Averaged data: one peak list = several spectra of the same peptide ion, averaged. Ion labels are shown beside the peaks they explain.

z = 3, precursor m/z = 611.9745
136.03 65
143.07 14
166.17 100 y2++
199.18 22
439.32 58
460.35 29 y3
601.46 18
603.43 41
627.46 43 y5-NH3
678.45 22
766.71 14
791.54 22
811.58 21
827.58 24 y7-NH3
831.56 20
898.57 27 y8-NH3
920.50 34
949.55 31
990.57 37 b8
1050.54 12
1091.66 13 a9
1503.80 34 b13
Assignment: RFEDELEAEALAERR (0.60); something else (0.40)

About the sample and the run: The sample was sourced from Zea mays. Fragmented by HCD. Fragment masses are of low resolution, good to about 0.5 m/z.